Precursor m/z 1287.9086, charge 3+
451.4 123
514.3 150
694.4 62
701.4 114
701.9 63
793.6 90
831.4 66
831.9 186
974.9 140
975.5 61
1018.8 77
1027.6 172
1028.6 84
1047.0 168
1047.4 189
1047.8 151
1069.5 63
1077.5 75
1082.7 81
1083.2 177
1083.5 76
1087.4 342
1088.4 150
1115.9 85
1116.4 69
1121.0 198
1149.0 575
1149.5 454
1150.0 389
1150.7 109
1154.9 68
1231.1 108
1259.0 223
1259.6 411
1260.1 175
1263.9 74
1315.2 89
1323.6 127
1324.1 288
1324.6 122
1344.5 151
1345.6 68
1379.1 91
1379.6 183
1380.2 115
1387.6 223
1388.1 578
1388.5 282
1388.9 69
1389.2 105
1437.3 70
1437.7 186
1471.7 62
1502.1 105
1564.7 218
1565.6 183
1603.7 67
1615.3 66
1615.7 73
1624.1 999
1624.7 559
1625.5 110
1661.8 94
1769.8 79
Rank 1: QGSGSSQPMEVQEGYGFGSGDDPYSSAEPHVSGVK(tmtpro) 90%
Chemical formula: C158[13C]7H246N42[15N]2O61S
Mass error: -9.2 ppm
From protein: Transcription intermediary factor 1-beta (TRIM28, Q13263)
Taxon: Homo sapiens
Observed mass: 3860.704 Da
Order taken from the database: Q1-Q7, P8-M9, G14-Y15, G20-D22, Y24-E28, P29-H30, S32-V34
Peaks accounted for: 451.4 y1, 694.4 y4, 793.6 y5, 1027.6 y7, 514.3 y7^2+, 1564.7 y12, 1661.8 y13, 831.4 y13^2+, 974.9 y16^2+, 1018.8 y17^2+, 1047.4 y18^2+, 1121.0 y19^2+, 1149.0 y20^2+, 1259.6 y22^2+, 1324.1 y23^2+, 1388.1 y24^2+, 1437.3 y25^2+, 1502.1 y26^2+, 1615.7 y28^2+, 1077.5 y28^3+, 1769.8 b17, 1344.5 b27-H2O^2+, 701.4 y11^2+ or a8, 1231.1 b24^2+ or y21^2+, 1028.6 y7 13C

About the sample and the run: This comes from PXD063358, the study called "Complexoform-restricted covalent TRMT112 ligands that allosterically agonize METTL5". Origin (species): Homo sapiens. Chemical proteomic (activity-based protein profiling) study of bicyclopyrrolidine acrylamide stereoprobes to find proteins they engage stereoselectively in human cancer cells, leading to a TRMT112 ligand that acts only in the METTL5 complex. These runs are fractions of one TMT multiplex from protein-directed ABPP in Ramos cells pretreated with non-alkyne competitors or DMSO and then with stereomatched alkyne probes. Conditions of this sample: strain: Ramos; material: cells; extract: streptavidin enrichment of probe-labelled proteins (protein-directed ABPP); method: TMT multiplex, MS3, Orbitrap; multiplexed conditions: DMSO or competitors FWG-1A, FWG-1B, FWG-2A, FWG-2B (50 µM, 3 h) followed by alkyne probes FWG-3A, FWG-3B, FWG-4A, FWG-4B (10 µM, 1 h); fraction: 04. The protein sample was treated with trypsin for digestion. Fragmentation = CID. Fragment masses are of low resolution, good to about 0.5 m/z.